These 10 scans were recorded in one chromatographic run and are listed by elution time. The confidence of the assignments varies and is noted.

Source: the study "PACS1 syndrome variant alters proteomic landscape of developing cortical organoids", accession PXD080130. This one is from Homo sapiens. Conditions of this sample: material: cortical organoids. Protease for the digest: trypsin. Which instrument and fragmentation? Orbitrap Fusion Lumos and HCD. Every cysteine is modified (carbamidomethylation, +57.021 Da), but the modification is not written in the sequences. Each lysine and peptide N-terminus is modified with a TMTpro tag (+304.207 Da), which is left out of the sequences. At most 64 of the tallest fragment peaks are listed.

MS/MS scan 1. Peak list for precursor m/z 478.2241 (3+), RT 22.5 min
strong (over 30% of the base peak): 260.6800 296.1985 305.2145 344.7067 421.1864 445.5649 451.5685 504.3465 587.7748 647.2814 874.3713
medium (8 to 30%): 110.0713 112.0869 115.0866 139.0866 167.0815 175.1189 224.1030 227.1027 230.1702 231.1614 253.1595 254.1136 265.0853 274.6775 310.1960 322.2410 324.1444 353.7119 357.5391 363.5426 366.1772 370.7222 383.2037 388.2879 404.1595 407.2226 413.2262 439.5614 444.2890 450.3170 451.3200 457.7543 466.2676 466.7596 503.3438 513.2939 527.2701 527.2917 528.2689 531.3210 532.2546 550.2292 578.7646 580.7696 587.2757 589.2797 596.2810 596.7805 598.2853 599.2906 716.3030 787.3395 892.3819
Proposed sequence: RSAS[Phospho]PERMD (firm, 99%)
PTMs: phosphorylation on S4
Calculated monoisotopic mass: 1431.6502 Da
Matched intensity: 41%
Backbone bonds with an ion: 7 of 8
Fragment assignments: 112.0869 -> imm(R-NH3), 231.1614 -> b1++, 265.0853 -> y2+, 274.6775 -> b2++, 305.2145 -> whole tag, 310.1960 -> b3++, 324.1444 -> y5++, 344.7067 -> b4-H3PO4++, 383.2037 -> internal-PER, 404.1595 -> y3-NH3+, 421.1864 -> y3+, 445.5649 -> prec-H3PO4+++, 457.7543 -> b6-H3PO4++, 531.3210 -> b2-NH3+, 550.2292 -> y4+, 647.2814 -> y5+, 716.3030 -> y6-H3PO4+, 787.3395 -> y7-H3PO4+, 874.3713 -> y8-H3PO4+

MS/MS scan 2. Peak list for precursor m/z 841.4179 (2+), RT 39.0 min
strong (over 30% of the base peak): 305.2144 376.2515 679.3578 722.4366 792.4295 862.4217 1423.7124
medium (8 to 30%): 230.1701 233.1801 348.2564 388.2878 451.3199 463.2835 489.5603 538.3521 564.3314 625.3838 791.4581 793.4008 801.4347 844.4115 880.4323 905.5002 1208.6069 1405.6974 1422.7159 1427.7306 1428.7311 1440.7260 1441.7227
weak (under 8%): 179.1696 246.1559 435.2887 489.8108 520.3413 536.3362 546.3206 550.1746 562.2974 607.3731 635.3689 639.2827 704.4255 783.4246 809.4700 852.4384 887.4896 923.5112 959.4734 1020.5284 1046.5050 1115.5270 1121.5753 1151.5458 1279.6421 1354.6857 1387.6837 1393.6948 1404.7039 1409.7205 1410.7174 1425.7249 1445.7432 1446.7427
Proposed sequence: ASTDNS[Phospho]PSSK (firm, 98%)
PTMs: phosphorylation on S6
Calculated monoisotopic mass: 1680.8217 Da
Matched intensity: 61%
Backbone bonds with an ion: 9 of 9
Fragment assignments: 305.2144 -> whole tag, 348.2564 -> a1+, 376.2515 -> b1+, 435.2887 -> a2+, 451.3199 -> y1+, 463.2835 -> b2+, 520.3413 -> y2-H2O+, 536.3362 -> a3+, 538.3521 -> y2+, 546.3206 -> b3-H2O+, 564.3314 -> b3+, 607.3731 -> y3-H2O+, 625.3838 -> y3+, 679.3578 -> b4+, 704.4255 -> y4-H2O+, 722.4366 -> y4+, 791.4581 -> y5-H3PO4+, 792.4295 -> prec-H3PO4++, 793.4008 -> b5+, 862.4217 -> b6-H3PO4+, 905.5002 -> y6-H3PO4+, 959.4734 -> b7-H3PO4+, 1020.5284 -> y7-H3PO4+, 1046.5050 -> b8-H3PO4+, 1121.5753 -> y8-H3PO4+, 1208.6069 -> y9-H3PO4+

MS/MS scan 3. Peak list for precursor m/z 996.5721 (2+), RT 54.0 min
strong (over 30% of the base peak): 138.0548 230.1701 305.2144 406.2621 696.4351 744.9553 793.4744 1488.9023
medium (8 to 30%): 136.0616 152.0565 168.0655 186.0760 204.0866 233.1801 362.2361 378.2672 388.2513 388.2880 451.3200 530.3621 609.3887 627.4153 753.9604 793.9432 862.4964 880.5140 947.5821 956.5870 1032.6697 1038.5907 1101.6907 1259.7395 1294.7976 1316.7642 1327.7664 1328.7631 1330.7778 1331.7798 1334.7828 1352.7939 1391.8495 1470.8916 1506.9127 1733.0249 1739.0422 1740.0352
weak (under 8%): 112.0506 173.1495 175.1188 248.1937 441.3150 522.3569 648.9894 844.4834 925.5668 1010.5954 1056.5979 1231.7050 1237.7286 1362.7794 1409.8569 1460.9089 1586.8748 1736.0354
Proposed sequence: TPPKS[Phospho]PSSAK (firm, 99%)
PTMs: phosphorylation on S5
Calculated monoisotopic mass: 1991.1274 Da
Matched intensity: 55%
Backbone bonds with an ion: 6 of 9
Fragment assignments: 305.2144 -> whole tag, 378.2672 -> a1+, 406.2621 -> b1+, 451.3200 -> y1+, 522.3569 -> y2+, 530.3621 -> internal-PK, 609.3887 -> y3+, 627.4153 -> internal-PPK, 696.4351 -> y8-H3PO4++, 744.9553 -> y9-H3PO4++, 793.4744 -> y5+, 793.9432 -> y9++, 862.4964 -> y6-H3PO4+, 947.5821 -> prec-H3PO4++, 1032.6697 -> b4+, 1101.6907 -> b5-H3PO4+, 1294.7976 -> y7-H3PO4+, 1391.8495 -> y8-H3PO4+, 1488.9023 -> y9-H3PO4+, 1586.8748 -> y9+

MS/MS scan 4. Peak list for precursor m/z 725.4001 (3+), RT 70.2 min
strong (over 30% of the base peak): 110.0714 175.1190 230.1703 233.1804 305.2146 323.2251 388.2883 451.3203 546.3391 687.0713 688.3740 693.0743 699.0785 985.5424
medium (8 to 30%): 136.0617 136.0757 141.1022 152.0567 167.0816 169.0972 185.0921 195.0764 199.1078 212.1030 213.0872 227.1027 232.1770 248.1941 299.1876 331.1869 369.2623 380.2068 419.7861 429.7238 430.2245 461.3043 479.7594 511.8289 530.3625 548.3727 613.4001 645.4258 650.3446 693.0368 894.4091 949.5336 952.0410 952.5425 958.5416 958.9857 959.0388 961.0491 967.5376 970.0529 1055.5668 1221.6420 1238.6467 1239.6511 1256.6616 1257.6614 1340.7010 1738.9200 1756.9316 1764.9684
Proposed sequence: KTPSS[Phospho]PSLGSLQQR (good, 90%)
PTMs: phosphorylation on S5
Calculated monoisotopic mass: 2173.1753 Da
Matched intensity: 27%
Backbone bonds with an ion: 6 of 13
Fragment assignments: 175.1190 -> y1+, 305.2146 -> whole tag, 369.2623 -> b1++, 419.7861 -> b2++, 511.8289 -> b4++, 546.3391 -> b5-H3PO4++, 688.3740 -> y6+, 967.5376 -> y9-H2O+, 985.5424 -> y9+, 1238.6467 -> y12-H3PO4+, 1239.6511 -> y12-H3PO4+ isotope

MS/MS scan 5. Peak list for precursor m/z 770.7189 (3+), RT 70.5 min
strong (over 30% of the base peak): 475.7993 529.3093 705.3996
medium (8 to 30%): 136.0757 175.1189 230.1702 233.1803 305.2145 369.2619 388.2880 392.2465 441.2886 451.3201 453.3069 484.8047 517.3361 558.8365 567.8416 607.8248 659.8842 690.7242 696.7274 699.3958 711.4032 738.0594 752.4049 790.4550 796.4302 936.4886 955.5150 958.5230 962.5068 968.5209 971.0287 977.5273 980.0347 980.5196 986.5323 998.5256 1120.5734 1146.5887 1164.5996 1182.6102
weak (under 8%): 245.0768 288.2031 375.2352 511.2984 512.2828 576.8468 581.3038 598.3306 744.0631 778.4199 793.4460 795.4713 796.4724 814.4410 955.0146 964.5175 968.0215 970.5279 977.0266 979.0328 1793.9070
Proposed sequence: SGKS[Phospho]PSPSPTS[Phospho]PGSLR (fair, 65%); or SGKS[Phospho]PS[Phospho]PSPTSPGSLR (speculative, 25%); or SGKS[Phospho]PSPS[Phospho]PTSPGSLR (speculative, 5%)
The doubt is over which residue is modified.
Fragment assignments (best match): 175.1189 -> y1+, 288.2031 -> y2+, 305.2145 -> whole tag, 375.2352 -> y3+, 392.2465 -> b1+, 441.2886 -> b3++, 475.7993 -> b4-H3PO4++, 511.2984 -> y5-H2O+, 512.2828 -> y5-NH3+, 529.3093 -> y5+, 567.8416 -> b6-H3PO4++, 598.3306 -> y6-H3PO4+, 607.8248 -> b6-H2O++, 659.8842 -> b8-H3PO4++, 738.0594 -> prec-H3PO4+++, 796.4302 -> y8-H3PO4+, 980.5196 -> y10-H3PO4+, 1164.5996 -> y12-H3PO4+

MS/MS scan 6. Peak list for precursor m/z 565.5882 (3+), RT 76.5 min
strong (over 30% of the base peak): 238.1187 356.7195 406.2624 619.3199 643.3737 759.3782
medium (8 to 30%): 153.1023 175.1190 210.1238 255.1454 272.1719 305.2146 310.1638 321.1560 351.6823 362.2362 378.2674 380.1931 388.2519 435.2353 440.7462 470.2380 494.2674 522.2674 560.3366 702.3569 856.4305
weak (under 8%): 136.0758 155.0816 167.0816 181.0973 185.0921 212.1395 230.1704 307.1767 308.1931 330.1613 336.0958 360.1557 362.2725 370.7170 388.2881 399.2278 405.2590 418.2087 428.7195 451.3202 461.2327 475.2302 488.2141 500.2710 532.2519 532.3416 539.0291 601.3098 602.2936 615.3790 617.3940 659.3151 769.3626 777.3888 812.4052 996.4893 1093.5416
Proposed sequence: TPGT[Phospho]PGT[Phospho]PSYPR (firm, 99%)
PTMs: phosphorylation on T4 and phosphorylation on T7
Calculated monoisotopic mass: 1693.7439 Da
Matched intensity: 65%
Backbone bonds with an ion: 7 of 11
Fragment assignments: 136.0758 -> imm(Y), 155.0816 -> internal-PG, 167.0816 -> internal-PS-H2O, 175.1190 -> y1+, 185.0921 -> internal-PS, 255.1454 -> y2-NH3+, 272.1719 -> y2+, 305.2146 -> whole tag, 310.1638 -> y5++, 336.0958 -> internal-PGT[Phospho], 351.6823 -> y6-H3PO4++, 378.2674 -> a1+, 380.1931 -> y7-H3PO4++, 406.2624 -> b1+, 418.2087 -> y3-NH3+, 428.7195 -> y8-H3PO4++, 435.2353 -> y3+, 522.2674 -> y4+, 532.3416 -> a3+, 560.3366 -> b3+, 601.3098 -> y5-H2O+, 602.2936 -> y5-NH3+, 619.3199 -> y5+, 643.3737 -> b4-H3PO4+, 702.3569 -> y6-H3PO4+, 759.3782 -> y7-H3PO4+, 856.4305 -> y8-H3PO4+

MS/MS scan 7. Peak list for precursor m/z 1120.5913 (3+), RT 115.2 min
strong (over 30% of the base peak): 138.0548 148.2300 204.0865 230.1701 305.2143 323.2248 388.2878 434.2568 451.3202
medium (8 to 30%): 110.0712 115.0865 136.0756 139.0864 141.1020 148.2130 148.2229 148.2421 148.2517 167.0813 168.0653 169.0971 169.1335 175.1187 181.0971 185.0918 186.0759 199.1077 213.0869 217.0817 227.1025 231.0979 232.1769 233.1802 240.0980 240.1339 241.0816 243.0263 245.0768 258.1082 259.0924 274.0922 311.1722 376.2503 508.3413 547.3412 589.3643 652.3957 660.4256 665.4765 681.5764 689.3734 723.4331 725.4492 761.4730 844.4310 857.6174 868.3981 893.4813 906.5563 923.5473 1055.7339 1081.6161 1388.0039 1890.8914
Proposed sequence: EILTAGKQPS[Phospho]SDSEFSASLAGSGK (speculative, 30%); or EILTAGKQPSSDS[Phospho]EFSASLAGSGK (speculative, 30%); or EILTAGKQPSS[Phospho]DSEFSASLAGSGK (speculative, 30%)
The doubt is over which residue is modified.
Fragment assignments (best match): 305.2143 -> whole tag, 434.2568 -> b1+, 451.3202 -> y1+, 508.3413 -> y2+, 547.3412 -> b2+, 652.3957 -> y4+, 660.4256 -> b3+, 723.4331 -> y5+, 725.4492 -> b8++, 761.4730 -> b4+, 923.5473 -> y7+, 1081.6161 -> y9+

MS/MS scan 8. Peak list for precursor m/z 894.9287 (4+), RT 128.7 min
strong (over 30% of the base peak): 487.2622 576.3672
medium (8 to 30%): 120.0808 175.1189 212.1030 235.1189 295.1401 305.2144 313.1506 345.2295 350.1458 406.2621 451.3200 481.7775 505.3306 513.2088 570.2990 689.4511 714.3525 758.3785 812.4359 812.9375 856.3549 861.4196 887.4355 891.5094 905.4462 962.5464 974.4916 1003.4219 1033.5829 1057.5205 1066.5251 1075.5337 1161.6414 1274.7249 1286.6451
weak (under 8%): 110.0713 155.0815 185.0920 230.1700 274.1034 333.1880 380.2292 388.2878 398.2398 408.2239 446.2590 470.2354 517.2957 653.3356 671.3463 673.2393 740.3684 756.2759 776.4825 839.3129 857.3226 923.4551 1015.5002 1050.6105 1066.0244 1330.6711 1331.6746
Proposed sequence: TVAISDAAQLPHDYCTTPGGTLFSTT[Phospho]PGGTR (firm, 98%)
PTMs: phosphorylation on T26
Calculated monoisotopic mass: 3575.6928 Da
Matched intensity: 72%
Backbone bonds with an ion: 16 of 30
Fragment assignments: 110.0713 -> imm(H), 120.0808 -> imm(F), 155.0815 -> internal-PG, 175.1189 -> y1+, 212.1030 -> internal-PGG, 235.1189 -> internal-PH, 274.1034 -> internal-SDA, 305.2144 -> whole tag, 313.1506 -> internal-TPGG, 333.1880 -> y3+, 350.1458 -> internal-PHD, 406.2621 -> b1+, 470.2354 -> y5-NH3+, 487.2622 -> y5+, 505.3306 -> b2+, 513.2088 -> internal-PHDY, 570.2990 -> y6-H3PO4+, 576.3672 -> b3+, 671.3463 -> y7-H3PO4+, 673.2393 -> internal-PHDYC, 689.4511 -> b4+, 758.3785 -> y8-H3PO4+, 776.4825 -> b5+, 812.4359 -> b13++, 812.9375 -> b13++ isotope, 856.3549 -> y8+, 891.5094 -> b6+, 905.4462 -> y9-H3PO4+, 962.5464 -> b7+, 1003.4219 -> y9+, 1015.5002 -> b16-H2O++, 1033.5829 -> b8+, 1066.0244 -> b17-H2O++, 1066.5251 -> b17-NH3++, 1161.6414 -> b9+, 1274.7249 -> b10+, 1330.6711 -> y14-H3PO4+, 1331.6746 -> y14-H3PO4+ isotope

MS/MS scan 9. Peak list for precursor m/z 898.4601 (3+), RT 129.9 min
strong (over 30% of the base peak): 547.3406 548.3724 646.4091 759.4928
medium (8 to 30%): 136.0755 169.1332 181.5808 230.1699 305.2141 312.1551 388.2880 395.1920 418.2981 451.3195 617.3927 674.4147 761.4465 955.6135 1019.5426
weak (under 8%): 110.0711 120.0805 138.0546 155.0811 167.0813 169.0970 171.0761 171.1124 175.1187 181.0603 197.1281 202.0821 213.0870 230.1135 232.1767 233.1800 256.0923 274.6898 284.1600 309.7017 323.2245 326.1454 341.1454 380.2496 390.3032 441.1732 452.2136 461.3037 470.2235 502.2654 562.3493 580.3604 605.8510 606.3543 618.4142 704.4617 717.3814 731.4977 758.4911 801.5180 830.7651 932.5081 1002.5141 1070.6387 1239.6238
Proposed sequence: IEVLPVDTGAGGYSGNSGS[Phospho]PK (firm, 98%)
PTMs: phosphorylation on S19
Calculated monoisotopic mass: 2692.3606 Da
Matched intensity: 74%
Backbone bonds with an ion: 8 of 20
Fragment assignments: 136.0755 -> imm(Y), 169.1332 -> internal-PV-CO, 197.1281 -> internal-PV, 202.0821 -> internal-NS, 230.1135 -> internal-TGA, 274.6898 -> y2++, 305.2141 -> whole tag, 312.1551 -> internal-PVD, 390.3032 -> a1+, 418.2981 -> b1+, 451.3195 -> y1+, 470.2235 -> internal-PVDTG, 547.3406 -> b2+, 548.3724 -> y2+, 617.3927 -> y3-H3PO4+, 618.4142 -> a3+, 646.4091 -> b3+, 674.4147 -> y4-H3PO4+, 731.4977 -> a4+, 759.4928 -> b4+, 761.4465 -> y5-H3PO4+, 932.5081 -> y7-H3PO4+, 955.6135 -> b6+, 1019.5426 -> y8-H3PO4+, 1070.6387 -> b7+, 1239.6238 -> y10-H3PO4+

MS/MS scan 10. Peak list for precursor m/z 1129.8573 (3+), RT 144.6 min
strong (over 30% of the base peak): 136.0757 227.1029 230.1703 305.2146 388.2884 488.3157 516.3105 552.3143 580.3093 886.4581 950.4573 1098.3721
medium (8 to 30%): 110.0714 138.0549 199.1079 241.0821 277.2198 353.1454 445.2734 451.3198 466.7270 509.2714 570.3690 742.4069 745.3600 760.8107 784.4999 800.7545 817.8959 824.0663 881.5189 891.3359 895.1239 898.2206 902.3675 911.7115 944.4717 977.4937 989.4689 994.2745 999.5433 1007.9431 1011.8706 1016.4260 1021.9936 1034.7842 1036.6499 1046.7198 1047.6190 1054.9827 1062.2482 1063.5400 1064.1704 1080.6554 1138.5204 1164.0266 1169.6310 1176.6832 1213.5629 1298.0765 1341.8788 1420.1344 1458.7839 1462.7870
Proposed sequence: M[Oxidation]GAPESGLAEYLFDKHTLGDS[Phospho]DNES (speculative, 30%); or M[Oxidation]GAPESGLAEYLFDKHT[Phospho]LGDSDNES (speculative, 20%); or M[Oxidation]GAPESGLAEY[Phospho]LFDKHTLGDSDNES (speculative, 10%)
The doubt is over which residue is modified.
Fragment assignments (best match): 110.0714 -> imm(H), 136.0757 -> imm(Y), 305.2146 -> whole tag, 445.2734 -> b2-CH4SO+, 509.2714 -> b2+, 516.3105 -> b3-CH4SO+, 552.3143 -> a3+, 580.3093 -> b3+, 742.4069 -> b5-CH4SO+, 886.4581 -> b7-CH4SO+, 950.4573 -> b7+, 999.5433 -> b8-CH4SO+, 1063.5400 -> b8+